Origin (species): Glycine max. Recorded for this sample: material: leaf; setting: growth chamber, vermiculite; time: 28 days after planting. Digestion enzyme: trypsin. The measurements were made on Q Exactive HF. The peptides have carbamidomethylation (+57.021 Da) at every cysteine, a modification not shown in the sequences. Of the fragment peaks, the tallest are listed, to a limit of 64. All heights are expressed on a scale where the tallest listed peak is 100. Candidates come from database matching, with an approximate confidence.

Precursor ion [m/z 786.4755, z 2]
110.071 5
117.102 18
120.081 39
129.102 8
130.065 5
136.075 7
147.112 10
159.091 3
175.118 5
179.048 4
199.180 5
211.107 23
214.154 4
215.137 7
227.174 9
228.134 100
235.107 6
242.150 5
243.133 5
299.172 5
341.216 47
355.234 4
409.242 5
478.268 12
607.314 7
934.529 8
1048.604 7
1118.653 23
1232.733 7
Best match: VQLLALTLLETMVK
Estimated confidence: 99%
Runners-up: none
Mods: none | Calculated mass: 1570.9368 Da | Matched intensity: 71% | Bond coverage: 7 of 13 | Observed mass: 1570.936 Da | Residues whose order the peaks leave open: V1-Q2, A5-L6, T7-L9, T11-V13
Annotated peaks: y1-H2O at 129.102, y1 at 147.112, LL-CO internal at 199.180, b2-NH3 at 211.107, QL-CO internal at 214.154, LT internal at 215.137, LL internal at 227.174, b2 at 228.134, QL internal at 242.150, LE internal at 243.133, b3 at 341.216, QLL internal at 355.234, y4 at 478.268, y5 at 607.314, y8 at 934.529, y10 at 1118.653